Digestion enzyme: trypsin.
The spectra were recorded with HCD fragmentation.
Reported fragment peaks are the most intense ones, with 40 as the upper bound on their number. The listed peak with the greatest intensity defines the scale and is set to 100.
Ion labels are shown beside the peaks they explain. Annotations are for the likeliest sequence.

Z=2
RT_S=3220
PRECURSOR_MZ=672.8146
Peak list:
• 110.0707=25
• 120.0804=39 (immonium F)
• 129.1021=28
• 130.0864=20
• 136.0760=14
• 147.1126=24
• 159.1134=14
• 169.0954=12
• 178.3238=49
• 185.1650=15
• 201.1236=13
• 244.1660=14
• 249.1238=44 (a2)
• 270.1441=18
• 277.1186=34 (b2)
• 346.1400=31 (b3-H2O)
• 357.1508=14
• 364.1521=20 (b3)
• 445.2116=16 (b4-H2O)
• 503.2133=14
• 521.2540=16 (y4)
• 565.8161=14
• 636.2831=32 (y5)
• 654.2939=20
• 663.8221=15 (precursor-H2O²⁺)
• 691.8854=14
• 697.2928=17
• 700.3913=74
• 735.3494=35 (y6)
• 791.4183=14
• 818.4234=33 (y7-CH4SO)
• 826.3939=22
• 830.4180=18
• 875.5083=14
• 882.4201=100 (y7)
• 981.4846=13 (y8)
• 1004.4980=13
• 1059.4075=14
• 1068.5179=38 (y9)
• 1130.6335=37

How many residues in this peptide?
The peptide has 11 residues.

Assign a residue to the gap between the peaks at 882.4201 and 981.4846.
A gap of 99.0645 fits valine (V), residue mass 99.0684.

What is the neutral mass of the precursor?
In daltons, 1343.615, from (m/z − 1.00728) × 2.

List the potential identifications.
* FESVFVDAQM(ox)R 0.99

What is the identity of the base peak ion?
Assignment for m/z 882.4201: y7, i.e. the last 7 residues (FVDAQMR), charge 1+.

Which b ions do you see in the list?
b2 and b3.

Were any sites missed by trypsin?
Missed cleavages: none.

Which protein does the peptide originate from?
Uncharacterized protein (FGENESH: predicted gene_2.683, A0A0K3C9V5, Rhodotorula toruloides), residues 331 to 341.